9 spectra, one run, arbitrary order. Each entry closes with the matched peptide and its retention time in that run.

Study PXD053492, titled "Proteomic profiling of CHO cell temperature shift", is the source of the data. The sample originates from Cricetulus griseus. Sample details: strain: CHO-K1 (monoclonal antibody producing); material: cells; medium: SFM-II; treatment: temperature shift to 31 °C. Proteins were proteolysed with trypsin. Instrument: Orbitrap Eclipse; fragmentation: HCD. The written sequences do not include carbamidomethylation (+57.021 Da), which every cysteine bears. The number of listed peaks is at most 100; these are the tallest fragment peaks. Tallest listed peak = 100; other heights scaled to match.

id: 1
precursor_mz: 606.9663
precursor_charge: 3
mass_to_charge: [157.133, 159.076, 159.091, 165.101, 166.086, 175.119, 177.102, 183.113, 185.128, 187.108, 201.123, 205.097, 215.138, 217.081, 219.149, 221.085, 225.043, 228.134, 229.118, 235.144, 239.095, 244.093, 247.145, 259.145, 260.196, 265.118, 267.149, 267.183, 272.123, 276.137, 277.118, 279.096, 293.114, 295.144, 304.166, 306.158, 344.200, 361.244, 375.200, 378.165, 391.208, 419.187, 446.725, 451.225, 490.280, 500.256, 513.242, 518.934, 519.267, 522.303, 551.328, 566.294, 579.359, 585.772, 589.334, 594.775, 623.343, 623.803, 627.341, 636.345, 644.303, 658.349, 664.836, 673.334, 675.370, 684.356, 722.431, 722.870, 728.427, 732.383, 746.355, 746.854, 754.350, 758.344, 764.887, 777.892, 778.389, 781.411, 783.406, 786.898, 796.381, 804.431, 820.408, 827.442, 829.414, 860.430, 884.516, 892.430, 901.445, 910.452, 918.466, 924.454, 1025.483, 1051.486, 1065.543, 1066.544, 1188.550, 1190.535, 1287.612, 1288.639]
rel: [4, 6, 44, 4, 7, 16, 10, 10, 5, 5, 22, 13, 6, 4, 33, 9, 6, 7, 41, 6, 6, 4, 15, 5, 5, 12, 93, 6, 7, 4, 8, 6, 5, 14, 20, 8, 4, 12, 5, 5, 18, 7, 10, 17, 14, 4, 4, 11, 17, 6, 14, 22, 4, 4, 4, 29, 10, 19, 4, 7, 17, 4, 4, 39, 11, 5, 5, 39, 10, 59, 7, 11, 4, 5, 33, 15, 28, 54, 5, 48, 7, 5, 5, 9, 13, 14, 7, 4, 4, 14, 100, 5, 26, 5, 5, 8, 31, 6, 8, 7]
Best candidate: IDVGFVYDEPGHAIMR
Match probability: 0.99
Fragment annotation:
| m/z | ion |
|---|---|
| 175.12 | y1 |
| 201.12 | a2 |
| 229.12 | b2 |
| 272.12 | int(DVG) |
| 304.17 | int(VGF) |
| 306.16 | y2 |
| 378.17 | int(VYD) |
| 391.21 | y7++ |
| 446.73 | y8-H2O++ |
| 490.28 | y4 |
| 513.24 | y9++ |
| 585.77 | y10-H2O++ |
| 594.78 | y10++ |
| 627.34 | y5 |
| 644.30 | y11++ |
| 684.36 | y6 |
| 746.36 | y13++ |
| 746.85 | y13++ iso1 |
| 781.41 | y7 |
| 892.43 | y8-H2O |
| 910.45 | y8 |
| 1025.48 | y9 |
| 1188.55 | y10 |
| 1287.61 | y11 |
Retention time: 87.4 min

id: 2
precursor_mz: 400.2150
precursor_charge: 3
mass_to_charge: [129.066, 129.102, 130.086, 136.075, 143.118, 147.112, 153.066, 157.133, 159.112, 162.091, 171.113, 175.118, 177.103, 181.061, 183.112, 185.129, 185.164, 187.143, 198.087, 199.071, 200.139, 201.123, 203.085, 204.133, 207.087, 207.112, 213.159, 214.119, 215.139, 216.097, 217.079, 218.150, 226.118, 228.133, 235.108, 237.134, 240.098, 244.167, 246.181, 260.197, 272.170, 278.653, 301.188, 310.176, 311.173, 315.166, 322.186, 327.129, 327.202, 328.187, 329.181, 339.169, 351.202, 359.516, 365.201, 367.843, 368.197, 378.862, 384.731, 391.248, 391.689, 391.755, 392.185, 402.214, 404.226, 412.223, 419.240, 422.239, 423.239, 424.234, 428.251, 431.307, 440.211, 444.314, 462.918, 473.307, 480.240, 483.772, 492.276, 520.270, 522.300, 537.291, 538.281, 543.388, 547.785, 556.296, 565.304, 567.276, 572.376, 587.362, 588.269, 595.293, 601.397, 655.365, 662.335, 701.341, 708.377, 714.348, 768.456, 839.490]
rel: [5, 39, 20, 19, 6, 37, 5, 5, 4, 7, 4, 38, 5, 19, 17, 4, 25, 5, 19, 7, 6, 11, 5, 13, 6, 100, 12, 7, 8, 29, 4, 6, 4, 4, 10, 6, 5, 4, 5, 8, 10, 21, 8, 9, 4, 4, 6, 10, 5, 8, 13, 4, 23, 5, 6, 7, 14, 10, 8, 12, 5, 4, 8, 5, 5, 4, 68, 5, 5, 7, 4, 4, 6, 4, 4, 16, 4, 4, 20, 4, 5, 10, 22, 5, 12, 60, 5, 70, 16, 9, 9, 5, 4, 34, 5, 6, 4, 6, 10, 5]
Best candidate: SQGSALVHPFR
Match probability: 0.99
Fragment annotation:
| m/z | ion |
|---|---|
| 175.12 | y1 |
| 198.09 | b2-H2O |
| 199.07 | b2-NH3 |
| 216.10 | b2 |
| 278.65 | y4++ |
| 322.19 | y2 |
| 328.19 | y5++ |
| 329.18 | int(GSAL) |
| 384.73 | y6++ |
| 402.21 | y3-NH3 |
| 419.24 | y3 |
| 492.28 | y9++ |
| 547.79 | y10-NH3++ |
| 556.30 | y4 |
| 655.37 | y5 |
| 768.46 | y6 |
| 839.49 | y7 |
Retention time: 45.0 min

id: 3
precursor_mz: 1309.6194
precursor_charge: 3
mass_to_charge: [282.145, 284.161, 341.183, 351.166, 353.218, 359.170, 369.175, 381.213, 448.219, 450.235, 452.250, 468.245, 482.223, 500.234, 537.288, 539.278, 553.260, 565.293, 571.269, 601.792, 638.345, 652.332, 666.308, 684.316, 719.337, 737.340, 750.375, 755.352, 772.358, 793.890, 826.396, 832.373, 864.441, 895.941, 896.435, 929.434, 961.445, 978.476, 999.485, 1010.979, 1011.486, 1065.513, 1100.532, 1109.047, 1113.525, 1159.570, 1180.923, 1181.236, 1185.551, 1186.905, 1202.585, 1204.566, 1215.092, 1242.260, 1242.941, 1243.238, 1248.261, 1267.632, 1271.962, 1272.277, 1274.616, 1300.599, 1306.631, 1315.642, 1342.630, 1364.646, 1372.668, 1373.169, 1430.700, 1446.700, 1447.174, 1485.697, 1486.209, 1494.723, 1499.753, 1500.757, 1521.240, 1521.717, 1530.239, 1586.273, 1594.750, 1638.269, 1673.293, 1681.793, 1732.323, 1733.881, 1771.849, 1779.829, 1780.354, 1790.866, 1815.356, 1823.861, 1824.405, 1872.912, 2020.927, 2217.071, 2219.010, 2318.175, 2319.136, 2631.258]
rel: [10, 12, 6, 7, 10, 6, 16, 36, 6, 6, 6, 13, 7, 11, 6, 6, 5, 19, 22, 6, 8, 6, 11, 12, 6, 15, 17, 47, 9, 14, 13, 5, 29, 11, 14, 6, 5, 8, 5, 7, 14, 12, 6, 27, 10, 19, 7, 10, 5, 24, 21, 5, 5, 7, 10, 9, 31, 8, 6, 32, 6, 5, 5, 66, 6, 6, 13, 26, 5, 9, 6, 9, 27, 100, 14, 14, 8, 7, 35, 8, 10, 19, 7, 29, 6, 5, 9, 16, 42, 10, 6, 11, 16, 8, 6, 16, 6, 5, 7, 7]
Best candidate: (+42.01)-AAPSPVSSEAPFNPSQTPVTEGFSPTVHSNPETFKDK
Match probability: 0.99
Fragment annotation:
| m/z | ion |
|---|---|
| 282.15 | b3 |
| 284.16 | int(SPV) |
| 341.18 | a4 |
| 351.17 | b4-H2O |
| 359.17 | int(PFN) |
| 369.18 | b4 |
| 381.21 | int(PSPV) |
| 448.22 | b5-H2O |
| 468.25 | int(PSPVS) |
| 500.23 | int(PVSSE) |
| 565.29 | b6 |
| 571.27 | int(PVSSEA) |
| 601.79 | y10++ |
| 638.35 | y5 |
| 652.33 | b7 |
| 750.38 | y13++ |
| 793.89 | y14++ |
| 864.44 | y7 |
| 895.94 | y16++ |
| 896.44 | y16++ iso1 |
| 961.45 | y8-NH3 |
| 978.48 | y8 |
| 1010.98 | y18++ |
| 1011.49 | y18++ iso1 |
| 1065.51 | y9 |
| 1100.53 | y20-NH3++ |
| 1109.05 | y20++ |
| 1159.57 | y21++ |
| 1185.55 | y10-NH3 |
| 1202.59 | y10 |
| 1215.09 | y22-NH3++ |
| 1248.26 | y35+++ |
| 1306.63 | y24-H2O++ |
| 1315.64 | y24++ |
| 1372.67 | y25++ |
| 1373.17 | y25++ iso1 |
| 1485.70 | y27-H2O++ |
| 1486.21 | y27-NH3++ |
| 1494.72 | y27++ |
| 1499.75 | y13 |
| 1500.76 | y13 iso1 |
| 1521.24 | y28-H2O++ |
| 1521.72 | y28-NH3++ |
| 1530.24 | y28++ |
| 1586.27 | y29-NH3++ |
| 1594.75 | y29++ |
| 1638.27 | y30++ |
| 1673.29 | y31-NH3++ |
| 1681.79 | y31++ |
| 1733.88 | y15 |
| 1779.83 | y33++ |
| 1790.87 | y16 |
| 2020.93 | y18 |
| 2217.07 | y20 |
| 2318.18 | y21 |
Retention time: 96.9 min

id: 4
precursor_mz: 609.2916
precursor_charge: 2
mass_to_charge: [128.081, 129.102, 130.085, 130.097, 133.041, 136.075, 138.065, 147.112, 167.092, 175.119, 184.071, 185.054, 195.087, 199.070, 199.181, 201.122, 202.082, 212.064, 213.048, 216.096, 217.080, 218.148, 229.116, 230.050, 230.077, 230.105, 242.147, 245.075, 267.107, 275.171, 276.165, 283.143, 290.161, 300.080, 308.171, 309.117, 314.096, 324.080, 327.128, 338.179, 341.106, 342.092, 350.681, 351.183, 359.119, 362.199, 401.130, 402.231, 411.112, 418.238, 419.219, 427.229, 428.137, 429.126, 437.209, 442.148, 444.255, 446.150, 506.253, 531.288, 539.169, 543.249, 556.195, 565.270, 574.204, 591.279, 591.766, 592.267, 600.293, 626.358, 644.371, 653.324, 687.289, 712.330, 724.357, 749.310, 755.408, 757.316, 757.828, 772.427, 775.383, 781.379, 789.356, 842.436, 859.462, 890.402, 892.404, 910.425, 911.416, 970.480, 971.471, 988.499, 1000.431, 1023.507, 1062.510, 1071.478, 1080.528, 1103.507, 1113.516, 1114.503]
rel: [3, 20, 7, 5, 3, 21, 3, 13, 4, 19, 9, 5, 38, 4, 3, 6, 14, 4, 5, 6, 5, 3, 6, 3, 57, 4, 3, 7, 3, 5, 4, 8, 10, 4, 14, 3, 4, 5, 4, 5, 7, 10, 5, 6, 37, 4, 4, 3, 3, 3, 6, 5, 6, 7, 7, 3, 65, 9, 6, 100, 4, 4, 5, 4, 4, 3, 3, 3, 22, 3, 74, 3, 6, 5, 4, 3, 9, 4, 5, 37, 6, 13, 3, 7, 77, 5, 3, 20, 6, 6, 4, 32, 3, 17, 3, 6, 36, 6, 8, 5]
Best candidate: NDESQLSPATR
Match probability: 0.99
Fragment annotation:
| m/z | ion |
|---|---|
| 175.12 | y1 |
| 199.07 | int(ES-H2O) |
| 201.12 | int(LS) |
| 202.08 | a2 |
| 212.06 | b2-H2O |
| 213.05 | b2-NH3 |
| 216.10 | int(SQ) |
| 217.08 | int(ES) |
| 230.08 | b2 |
| 242.15 | int(QL) |
| 245.08 | int(DE) |
| 276.17 | y2 |
| 341.11 | b3-H2O |
| 342.09 | b3-NH3 |
| 359.12 | b3 |
| 427.23 | y4-NH3 |
| 428.14 | b4-H2O |
| 429.13 | b4-NH3 |
| 444.26 | y4 |
| 446.15 | b4 |
| 531.29 | y5 |
| 556.20 | b5-H2O |
| 574.20 | b5 |
| 626.36 | y6-H2O |
| 644.37 | y6 |
| 687.29 | b6 |
| 755.41 | y7-NH3 |
| 772.43 | y7 |
| 842.44 | y8-NH3 |
| 859.46 | y8 |
| 971.47 | y9-NH3 |
| 988.50 | y9 |
Further peaks fit a co-eluting peptide: VEVTEEEPASK [z=2] - y1 147.11, b2 229.12, y4 402.23, y7 789.36, y8 890.40, b10 1071.48
Retention time: 34.1 min

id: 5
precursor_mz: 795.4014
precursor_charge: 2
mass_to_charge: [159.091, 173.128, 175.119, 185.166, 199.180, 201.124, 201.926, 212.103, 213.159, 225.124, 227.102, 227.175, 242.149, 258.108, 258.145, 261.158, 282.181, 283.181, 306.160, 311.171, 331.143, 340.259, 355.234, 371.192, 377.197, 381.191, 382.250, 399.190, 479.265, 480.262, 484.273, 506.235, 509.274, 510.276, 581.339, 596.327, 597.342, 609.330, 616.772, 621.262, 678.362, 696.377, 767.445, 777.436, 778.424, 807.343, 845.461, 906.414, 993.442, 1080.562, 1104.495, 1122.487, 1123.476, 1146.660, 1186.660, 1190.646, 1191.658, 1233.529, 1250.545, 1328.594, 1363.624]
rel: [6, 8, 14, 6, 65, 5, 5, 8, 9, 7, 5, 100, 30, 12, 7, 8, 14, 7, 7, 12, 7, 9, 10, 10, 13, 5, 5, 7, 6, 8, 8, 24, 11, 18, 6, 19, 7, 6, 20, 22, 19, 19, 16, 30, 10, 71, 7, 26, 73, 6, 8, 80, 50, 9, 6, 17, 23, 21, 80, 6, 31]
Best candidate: LLIQESVWDEAMR
Match probability: 0.99
Fragment annotation:
| m/z | ion |
|---|---|
| 159.09 | imm(W) |
| 175.12 | y1 |
| 199.18 | a2 |
| 227.18 | b2 |
| 242.15 | int(IQ) |
| 258.11 | int(QE) |
| 306.16 | y2 |
| 340.26 | b3 |
| 355.23 | int(LIQ) |
| 371.19 | int(IQE) |
| 377.20 | y3 |
| 484.27 | int(LIQE) |
| 506.24 | y4 |
| 616.77 | y10-H2O++ |
| 621.26 | y5 |
| 807.34 | y6 |
| 906.41 | y7 |
| 993.44 | y8 |
| 1122.49 | y9 |
| 1233.53 | y10-NH3 |
| 1250.55 | y10 |
| 1363.62 | y11 |
Retention time: 103.3 min

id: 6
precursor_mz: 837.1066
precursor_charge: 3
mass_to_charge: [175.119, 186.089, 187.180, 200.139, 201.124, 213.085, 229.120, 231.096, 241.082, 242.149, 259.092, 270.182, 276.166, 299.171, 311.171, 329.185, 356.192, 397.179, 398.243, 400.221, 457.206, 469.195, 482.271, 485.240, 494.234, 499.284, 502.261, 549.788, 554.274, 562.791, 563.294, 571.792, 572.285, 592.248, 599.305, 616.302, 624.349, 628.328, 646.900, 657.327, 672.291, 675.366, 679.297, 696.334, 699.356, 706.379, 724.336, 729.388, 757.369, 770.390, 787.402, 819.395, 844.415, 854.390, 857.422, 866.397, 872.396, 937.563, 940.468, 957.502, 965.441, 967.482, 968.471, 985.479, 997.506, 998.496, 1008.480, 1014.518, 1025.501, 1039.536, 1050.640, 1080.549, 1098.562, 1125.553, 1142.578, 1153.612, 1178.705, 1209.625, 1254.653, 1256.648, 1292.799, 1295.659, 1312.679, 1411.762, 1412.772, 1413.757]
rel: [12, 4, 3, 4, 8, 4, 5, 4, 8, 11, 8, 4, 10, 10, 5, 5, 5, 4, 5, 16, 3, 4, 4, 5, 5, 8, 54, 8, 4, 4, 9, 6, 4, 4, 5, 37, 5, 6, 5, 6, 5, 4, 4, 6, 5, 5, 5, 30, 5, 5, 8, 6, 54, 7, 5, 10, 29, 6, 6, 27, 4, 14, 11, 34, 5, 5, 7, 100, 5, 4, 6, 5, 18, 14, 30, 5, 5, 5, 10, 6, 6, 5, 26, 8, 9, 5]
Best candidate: LSQAVEEDLIVGLQGLDLNPETR
Match probability: 0.99
Fragment annotation:
| m/z | ion |
|---|---|
| 175.12 | y1 |
| 186.09 | int(QG) |
| 201.12 | b2 |
| 213.09 | int(ET-H2O) |
| 231.10 | int(ET) |
| 241.08 | int(EE-H2O) |
| 242.15 | int(LQ) |
| 259.09 | int(EE) |
| 270.18 | int(IVG) |
| 276.17 | y2 |
| 299.17 | int(QAV) |
| 311.17 | b3-H2O |
| 329.19 | b3 |
| 356.19 | y6-H2O++ |
| 400.22 | b4 |
| 485.24 | y4-NH3 |
| 499.28 | b5 |
| 502.26 | y4 |
| 562.79 | y10-H2O++ |
| 571.79 | y10++ |
| 616.30 | y5 |
| 628.33 | b6 |
| 706.38 | y13++ |
| 729.39 | y6 |
| 757.37 | b7 |
| 844.42 | y7 |
| 854.39 | b8-H2O |
| 872.40 | b8 |
| 940.47 | y8-NH3 |
| 957.50 | y8 |
| 985.48 | b9 |
| 1014.52 | y9 |
| 1080.55 | b10-H2O |
| 1098.56 | b10 |
| 1125.55 | y10-NH3 |
| 1142.58 | y10 |
| 1254.65 | b12 |
| 1295.66 | y12-NH3 |
| 1312.68 | y12 |
| 1411.76 | y13 |
| 1412.77 | y13 iso1 |
Retention time: 131.2 min

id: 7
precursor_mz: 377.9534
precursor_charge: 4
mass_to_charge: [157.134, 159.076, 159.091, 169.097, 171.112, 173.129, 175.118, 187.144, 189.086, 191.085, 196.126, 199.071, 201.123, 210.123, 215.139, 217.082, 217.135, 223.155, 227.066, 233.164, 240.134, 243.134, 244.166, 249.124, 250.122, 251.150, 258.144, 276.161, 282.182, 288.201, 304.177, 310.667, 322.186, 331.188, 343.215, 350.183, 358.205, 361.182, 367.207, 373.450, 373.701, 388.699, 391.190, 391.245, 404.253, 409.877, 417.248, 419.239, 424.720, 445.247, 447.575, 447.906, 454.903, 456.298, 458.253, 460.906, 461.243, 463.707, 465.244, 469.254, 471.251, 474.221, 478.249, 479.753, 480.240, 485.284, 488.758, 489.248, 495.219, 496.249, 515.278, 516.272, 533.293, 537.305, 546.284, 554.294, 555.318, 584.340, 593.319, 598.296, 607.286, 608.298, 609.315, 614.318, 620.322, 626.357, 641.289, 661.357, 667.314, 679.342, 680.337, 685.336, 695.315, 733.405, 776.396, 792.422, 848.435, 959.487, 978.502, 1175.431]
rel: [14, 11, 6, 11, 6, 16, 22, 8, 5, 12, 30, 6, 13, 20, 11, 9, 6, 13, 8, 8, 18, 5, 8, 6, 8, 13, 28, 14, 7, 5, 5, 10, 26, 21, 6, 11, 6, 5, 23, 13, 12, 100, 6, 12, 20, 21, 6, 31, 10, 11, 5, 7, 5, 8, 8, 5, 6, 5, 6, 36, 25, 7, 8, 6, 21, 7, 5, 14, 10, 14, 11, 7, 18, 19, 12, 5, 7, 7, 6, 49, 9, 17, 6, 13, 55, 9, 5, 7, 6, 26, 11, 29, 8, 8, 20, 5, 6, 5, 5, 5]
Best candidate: PALHIEDLSEKEK
Match probability: 0.99
Fragment annotation:
| m/z | ion |
|---|---|
| 169.10 | b2 |
| 173.13 | int(LS-CO) |
| 189.09 | int(SE-CO) |
| 199.07 | int(SE-H2O) |
| 201.12 | int(LS) |
| 210.12 | b4++ |
| 215.14 | int(IE-CO) |
| 217.08 | int(SE) |
| 223.16 | int(LH-CO) |
| 243.13 | int(IE) |
| 251.15 | int(LH) |
| 258.14 | y2-H2O |
| 276.16 | y2 |
| 282.18 | b3 |
| 310.67 | y5++ |
| 322.19 | b6-H2O++ |
| 331.19 | b6++ |
| 358.21 | y6-H2O++ |
| 367.21 | y6++ |
| 373.45 | p-H2O++++ |
| 373.70 | p-NH3++++ |
| 388.70 | b7++ |
| 391.25 | a4 |
| 404.25 | y3 |
| 409.88 | y10+++ |
| 419.24 | b4 |
| 424.72 | y7++ |
| 445.25 | b8++ |
| 447.58 | y11+++ |
| 447.91 | y11+++ iso1 |
| 454.90 | b12+++ |
| 471.25 | y12+++ |
| 474.22 | int(SEKE) |
| 479.75 | b9-H2O++ |
| 480.24 | y8-H2O++ |
| 488.76 | b9++ |
| 489.25 | y8++ |
| 495.22 | int(HIED) |
| 515.28 | y4-H2O |
| 516.27 | y4-NH3 |
| 533.29 | y4 |
| 614.32 | y10++ |
| 620.32 | y5 |
| 661.36 | b6 |
| 733.41 | y6 |
| 776.40 | b7 |
| 848.44 | y7 |
| 959.49 | y8-H2O |
Retention time: 46.5 min

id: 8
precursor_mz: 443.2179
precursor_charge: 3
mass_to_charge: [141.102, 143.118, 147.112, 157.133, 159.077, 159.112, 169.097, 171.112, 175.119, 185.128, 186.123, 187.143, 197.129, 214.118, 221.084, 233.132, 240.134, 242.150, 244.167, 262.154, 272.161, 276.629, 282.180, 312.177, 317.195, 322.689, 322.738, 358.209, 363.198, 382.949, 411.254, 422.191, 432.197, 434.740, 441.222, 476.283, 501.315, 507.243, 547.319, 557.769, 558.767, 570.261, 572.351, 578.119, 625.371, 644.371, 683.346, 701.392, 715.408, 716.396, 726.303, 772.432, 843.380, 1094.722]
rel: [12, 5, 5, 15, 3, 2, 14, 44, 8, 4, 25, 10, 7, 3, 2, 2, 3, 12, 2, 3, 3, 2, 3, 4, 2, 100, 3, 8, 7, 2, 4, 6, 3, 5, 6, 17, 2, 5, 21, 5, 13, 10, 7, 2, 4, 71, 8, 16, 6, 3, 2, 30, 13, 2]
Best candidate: NVTGLCLEEHR
Match probability: 0.99
Fragment annotation:
| m/z | ion |
|---|---|
| 175.12 | y1 |
| 186.12 | a2 |
| 214.12 | b2 |
| 276.63 | y4-H2O++ |
| 312.18 | y2 |
| 422.19 | y6++ |
| 441.22 | y3 |
| 507.24 | y8++ |
| 557.77 | y9++ |
| 570.26 | y4 |
| 683.35 | y5 |
| 843.38 | y6 |
Further peaks fit a co-eluting peptide: LGAPALTSR [z=2] - b2 171.11, b3 242.15, y3 363.20, y4 476.28, y5 547.32, y6 644.37, y7 715.41, y8 772.43
Retention time: 47.0 min

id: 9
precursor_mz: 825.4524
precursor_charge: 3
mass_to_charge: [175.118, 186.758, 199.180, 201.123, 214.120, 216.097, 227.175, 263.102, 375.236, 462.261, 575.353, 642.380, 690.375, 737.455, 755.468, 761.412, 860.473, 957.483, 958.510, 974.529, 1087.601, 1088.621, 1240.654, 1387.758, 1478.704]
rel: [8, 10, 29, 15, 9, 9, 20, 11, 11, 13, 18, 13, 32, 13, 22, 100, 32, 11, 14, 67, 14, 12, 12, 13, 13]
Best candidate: IISLSQLLQEDFLNVADLSSLR
Match probability: 0.99
Fragment annotation:
| m/z | ion |
|---|---|
| 175.12 | y1 |
| 199.18 | a2 |
| 201.12 | int(IS) |
| 214.12 | int(NV) |
| 216.10 | int(SQ) |
| 227.18 | b2 |
| 263.10 | int(DF) |
| 375.24 | y3 |
| 462.26 | y4 |
| 575.35 | y5 |
| 642.38 | b6 |
| 690.38 | y6 |
| 737.46 | b7-H2O |
| 755.47 | b7 |
| 761.41 | y7 |
| 860.47 | y8 |
| 957.48 | y9-NH3 |
| 974.53 | y9 |
| 1087.60 | y10 |
| 1240.65 | b11 |
| 1387.76 | b12 |
Retention time: 142.1 min